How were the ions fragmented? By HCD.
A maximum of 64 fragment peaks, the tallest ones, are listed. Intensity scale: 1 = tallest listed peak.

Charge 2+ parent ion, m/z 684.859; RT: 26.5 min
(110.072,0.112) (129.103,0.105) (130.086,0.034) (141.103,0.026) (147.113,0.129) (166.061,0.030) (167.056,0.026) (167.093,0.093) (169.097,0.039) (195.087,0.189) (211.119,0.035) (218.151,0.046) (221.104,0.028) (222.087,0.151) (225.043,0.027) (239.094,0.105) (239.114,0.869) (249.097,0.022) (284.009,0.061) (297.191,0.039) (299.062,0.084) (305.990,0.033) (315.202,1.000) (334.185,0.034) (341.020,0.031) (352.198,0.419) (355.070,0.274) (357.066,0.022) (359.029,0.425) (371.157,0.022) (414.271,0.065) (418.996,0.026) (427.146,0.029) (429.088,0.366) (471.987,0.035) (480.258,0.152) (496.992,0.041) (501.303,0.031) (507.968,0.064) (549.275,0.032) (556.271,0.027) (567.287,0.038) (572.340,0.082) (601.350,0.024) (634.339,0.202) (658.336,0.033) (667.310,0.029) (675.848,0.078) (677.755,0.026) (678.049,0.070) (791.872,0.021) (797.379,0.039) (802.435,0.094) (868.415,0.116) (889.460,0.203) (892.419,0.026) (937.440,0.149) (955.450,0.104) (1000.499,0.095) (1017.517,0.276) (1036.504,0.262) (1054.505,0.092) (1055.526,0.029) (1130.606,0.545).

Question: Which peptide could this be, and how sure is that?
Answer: THLQSTEASVPAK - 0.99

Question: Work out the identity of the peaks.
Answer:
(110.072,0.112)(imm(H)) (129.103,0.105)(y1-H2O) (130.086,0.034)(y1-NH3) (141.103,0.026)(int PA-CO) (147.113,0.129)(y1) (166.061,0.030)(unassigned) (167.056,0.026)(unassigned) (167.093,0.093)(unassigned) (169.097,0.039)(int PA) (195.087,0.189)(unassigned) (211.119,0.035)(a2) (218.151,0.046)(y2) (221.104,0.028)(b2-H2O) (222.087,0.151)(unassigned) (225.043,0.027)(unassigned) (239.094,0.105)(unassigned) (239.114,0.869)(b2) (249.097,0.022)(unassigned) (284.009,0.061)(unassigned) (297.191,0.039)(y3-H2O) (299.062,0.084)(unassigned) (305.990,0.033)(unassigned) (315.202,1.000)(y3) (334.185,0.034)(b3-H2O) (341.020,0.031)(unassigned) (352.198,0.419)(b3) (355.070,0.274)(unassigned) (357.066,0.022)(unassigned) (359.029,0.425)(unassigned) (371.157,0.022)(unassigned) (414.271,0.065)(y4) (418.996,0.026)(unassigned) (427.146,0.029)(unassigned) (429.088,0.366)(unassigned) (471.987,0.035)(unassigned) (480.258,0.152)(b4) (496.992,0.041)(unassigned) (501.303,0.031)(y5) (507.968,0.064)(unassigned) (549.275,0.032)(b5-H2O) (556.271,0.027)(unassigned) (567.287,0.038)(b5) (572.340,0.082)(y6) (601.350,0.024)(unassigned) (634.339,0.202)(y12++) (658.336,0.033)(unassigned) (667.310,0.029)(unassigned) (675.848,0.078)(precursor-H2O++) (677.755,0.026)(unassigned) (678.049,0.070)(unassigned) (791.872,0.021)(unassigned) (797.379,0.039)(b7) (802.435,0.094)(y8) (868.415,0.116)(b8) (889.460,0.203)(y9) (892.419,0.026)(unassigned) (937.440,0.149)(b9-H2O) (955.450,0.104)(b9) (1000.499,0.095)(y10-NH3) (1017.517,0.276)(y10) (1036.504,0.262)(b10-H2O) (1054.505,0.092)(unassigned) (1055.526,0.029)(unassigned) (1130.606,0.545)(y11).

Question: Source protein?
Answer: Homeobox protein TGIF2LX (TGIF2LX, Q8IUE1), residues 133 to 145 (shared; other genes: 1).

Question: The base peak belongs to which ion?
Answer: m/z 315.202: y3, the last 3 residues (PAK), charge 1+.

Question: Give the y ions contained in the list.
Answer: y1, y2, y3, y4, y5, y6, y8, y9, y10, y11 and y12.

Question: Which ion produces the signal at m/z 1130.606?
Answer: Ion y11 is the peak at m/z 1130.606: the last 11 residues (LQSTEASVPAK), charge 1+.